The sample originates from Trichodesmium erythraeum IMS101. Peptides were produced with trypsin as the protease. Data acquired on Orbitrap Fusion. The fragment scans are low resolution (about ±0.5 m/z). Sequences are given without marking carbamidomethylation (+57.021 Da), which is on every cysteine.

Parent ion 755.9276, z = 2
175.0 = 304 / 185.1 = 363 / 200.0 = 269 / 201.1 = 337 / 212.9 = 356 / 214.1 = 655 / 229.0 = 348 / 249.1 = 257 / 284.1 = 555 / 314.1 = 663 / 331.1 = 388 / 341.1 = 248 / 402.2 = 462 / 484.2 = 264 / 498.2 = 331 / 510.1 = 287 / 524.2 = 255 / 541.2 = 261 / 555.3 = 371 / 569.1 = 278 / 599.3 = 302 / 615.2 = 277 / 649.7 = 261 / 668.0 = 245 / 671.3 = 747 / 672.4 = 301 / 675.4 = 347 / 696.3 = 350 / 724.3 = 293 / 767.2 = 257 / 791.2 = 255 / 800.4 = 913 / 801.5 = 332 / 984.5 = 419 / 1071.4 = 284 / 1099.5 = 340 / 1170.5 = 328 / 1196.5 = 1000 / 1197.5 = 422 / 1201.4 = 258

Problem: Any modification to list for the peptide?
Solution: No, nothing to report.

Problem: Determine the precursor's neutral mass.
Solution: Evaluating 2 × (m/z − 1.00728) gives 1509.841 Da.

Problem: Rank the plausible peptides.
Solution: VNTPDAIEGLVAALK
Probability: 99%

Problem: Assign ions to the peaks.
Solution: y3 331.1; y4 402.2; y7 671.3; y8 800.4; y10 984.5; y11 1099.5; y12 1196.5; y12^2 599.3; y13^2 649.7; b2 214.1; y5-17 484.2; y11-18^2 541.2; b5-17 510.1; y7 M+1 672.4; y8 M+1 801.5; y12 M+1 1197.5

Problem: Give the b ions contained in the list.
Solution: b2.

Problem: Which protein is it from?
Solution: PBS lyase HEAT-like repeat (Tery_5047, Q10UW9), residues 49 to 63.

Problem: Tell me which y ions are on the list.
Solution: y3, y4, y7, y8, y10, y11, y12 and y13.

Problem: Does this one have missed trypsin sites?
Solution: Zero missed sites.